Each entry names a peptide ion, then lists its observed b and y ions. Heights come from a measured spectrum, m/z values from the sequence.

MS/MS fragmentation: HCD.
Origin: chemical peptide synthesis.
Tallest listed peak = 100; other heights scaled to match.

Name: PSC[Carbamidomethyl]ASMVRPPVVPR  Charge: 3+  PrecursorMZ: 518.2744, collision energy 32
(175.119,7) "y1+";
(185.092,9) "b2+";
(272.172,2) "y2+";
(345.123,2) "b3+";
(410.761,1) "y7++";
(416.160,1) "b4+";
(525.816,2) "y9++";
(569.332,20) "y10++";
(604.850,24) "y11++";
(664.414,11) "y6+";
(684.866,52) "y12++";
(728.382,100) "y13++";
(889.402,1) "b8+"

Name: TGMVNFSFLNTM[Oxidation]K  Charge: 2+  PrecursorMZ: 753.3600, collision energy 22
(147.113,8) "y1+";
(159.076,3) "b2+";
(290.117,63) "b3+";
(294.148,9) "y2+";
(389.185,43) "b4+";
(395.196,16) "y3+";
(503.228,22) "b5+";
(509.239,36) "y4+";
(608.805,17) "y10++";
(622.323,26) "y5+";
(650.297,24) "b6+";
(674.325,36) "y11++";
(702.836,7) "y12++";
(737.329,4) "b7+";
(769.391,35) "y6+";
(856.423,98) "y7+";
(997.481,13) "b9+";
(1003.492,54) "y8+";
(1111.524,4) "b10+";
(1117.535,100) "y9+";
(1216.603,33) "y10+"

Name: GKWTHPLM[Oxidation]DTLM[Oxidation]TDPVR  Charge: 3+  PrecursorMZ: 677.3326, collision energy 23
(175.119,23) "y1+";
(186.124,32) "b2+";
(367.679,9) "y6++";
(371.240,66) "y3+";
(410.727,10) "b7++";
(424.221,22) "y7++";
(473.251,8) "b4+";
(541.758,24) "b9++";
(587.315,48) "y5+";
(592.282,48) "b10++";
(610.310,65) "b5+";
(648.824,53) "b11++";
(710.844,100) "y12++";
(722.342,50) "b12++";
(734.350,72) "y6+";
(772.865,9) "b13++";
(779.374,10) "y13++";
(829.897,11) "y14++";
(830.379,69) "b14++";
(847.434,26) "y7+";
(878.905,34) "b15++";
(922.937,85) "y15++";
(948.482,9) "y8+"

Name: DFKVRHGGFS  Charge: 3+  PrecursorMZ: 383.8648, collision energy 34
(106.050,100) "y1+";
(253.118,6) "y2+";
(263.103,5) "b2+";
(323.687,1) "b5++";
(391.198,2) "b3+";
(420.727,8) "b7++";
(444.246,4) "y8++";
(449.238,44) "b8++";
(490.266,5) "b4+";
(504.220,2) "y5+";
(517.780,2) "y9++";
(522.772,7) "b9++";
(646.367,5) "b5+";
(660.321,4) "y6+";
(759.390,5) "y7+";
(783.426,6) "b6+";
(897.469,11) "b8+"